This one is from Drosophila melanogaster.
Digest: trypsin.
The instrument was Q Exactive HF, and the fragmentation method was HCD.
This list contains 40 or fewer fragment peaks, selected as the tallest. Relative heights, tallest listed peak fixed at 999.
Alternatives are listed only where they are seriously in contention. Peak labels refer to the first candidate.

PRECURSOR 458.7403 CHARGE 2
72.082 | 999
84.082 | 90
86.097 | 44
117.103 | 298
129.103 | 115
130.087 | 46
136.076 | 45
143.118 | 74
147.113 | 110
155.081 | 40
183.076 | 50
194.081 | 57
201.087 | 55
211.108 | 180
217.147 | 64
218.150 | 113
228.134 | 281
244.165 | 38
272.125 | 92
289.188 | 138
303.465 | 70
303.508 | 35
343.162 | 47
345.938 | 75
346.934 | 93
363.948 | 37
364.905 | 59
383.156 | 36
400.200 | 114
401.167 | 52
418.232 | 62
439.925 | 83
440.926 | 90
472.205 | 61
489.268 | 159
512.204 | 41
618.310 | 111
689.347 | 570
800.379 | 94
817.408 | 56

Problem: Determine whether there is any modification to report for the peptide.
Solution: The answer is no.

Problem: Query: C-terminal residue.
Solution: Lysine (K).

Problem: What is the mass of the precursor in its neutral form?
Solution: That works out to 915.466 Da: (m/z − 1.00728) × 2.

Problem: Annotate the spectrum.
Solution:
ion	m/z
imm(V)	72.082
imm(K-NH3)	84.082
y1-H2O	129.103
y1-NH3	130.087
y1	147.113
internal-AE-H2O	183.076
internal-AE	201.087
b2-NH3	211.108
y2	218.150
b2	228.134
internal-AEA	272.125
y3	289.188
internal-AEAA	343.162
y8-H2O^2	400.200
internal-AEAE	401.167
y4	418.232
y5	489.268
y6	618.310
y7	689.347
y8-NH3	800.379
y8	817.408

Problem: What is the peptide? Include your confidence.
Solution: VQAEAEAAK - secure, 99%